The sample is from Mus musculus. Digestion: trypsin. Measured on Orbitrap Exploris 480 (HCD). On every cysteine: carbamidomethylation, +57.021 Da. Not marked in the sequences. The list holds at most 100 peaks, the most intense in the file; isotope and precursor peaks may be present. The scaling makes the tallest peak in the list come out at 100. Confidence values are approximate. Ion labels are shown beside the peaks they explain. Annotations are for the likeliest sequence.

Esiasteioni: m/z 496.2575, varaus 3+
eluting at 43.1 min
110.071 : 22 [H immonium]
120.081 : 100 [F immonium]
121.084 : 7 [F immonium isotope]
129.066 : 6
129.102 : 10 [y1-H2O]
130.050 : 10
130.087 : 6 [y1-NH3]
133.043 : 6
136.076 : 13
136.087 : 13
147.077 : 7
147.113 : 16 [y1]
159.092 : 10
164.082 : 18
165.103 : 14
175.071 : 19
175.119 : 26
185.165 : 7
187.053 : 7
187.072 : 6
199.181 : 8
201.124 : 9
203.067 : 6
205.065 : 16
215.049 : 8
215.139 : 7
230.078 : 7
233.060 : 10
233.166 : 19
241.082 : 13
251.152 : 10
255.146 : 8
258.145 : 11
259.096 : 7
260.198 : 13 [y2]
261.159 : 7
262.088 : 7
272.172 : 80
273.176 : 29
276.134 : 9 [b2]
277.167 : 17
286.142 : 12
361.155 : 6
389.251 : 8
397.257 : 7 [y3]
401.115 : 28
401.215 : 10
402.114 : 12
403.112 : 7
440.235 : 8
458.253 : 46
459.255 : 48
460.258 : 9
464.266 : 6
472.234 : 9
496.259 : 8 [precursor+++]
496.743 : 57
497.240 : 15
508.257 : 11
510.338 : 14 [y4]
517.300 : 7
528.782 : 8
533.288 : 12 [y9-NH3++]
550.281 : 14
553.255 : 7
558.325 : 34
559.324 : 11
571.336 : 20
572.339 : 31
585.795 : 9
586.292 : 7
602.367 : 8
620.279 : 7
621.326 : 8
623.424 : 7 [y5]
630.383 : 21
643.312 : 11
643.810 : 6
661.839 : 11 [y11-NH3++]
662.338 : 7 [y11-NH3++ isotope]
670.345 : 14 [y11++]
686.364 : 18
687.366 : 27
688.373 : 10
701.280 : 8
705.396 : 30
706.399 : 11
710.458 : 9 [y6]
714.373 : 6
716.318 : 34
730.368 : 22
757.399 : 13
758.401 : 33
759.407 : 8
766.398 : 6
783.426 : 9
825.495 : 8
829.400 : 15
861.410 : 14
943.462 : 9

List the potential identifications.
FQEEENSLLHLK
Chance of being right: 99%
Other possibilities: none close

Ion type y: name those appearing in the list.
y1, y2, y3, y4, y5, y6 and y11.

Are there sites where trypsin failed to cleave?
It has none.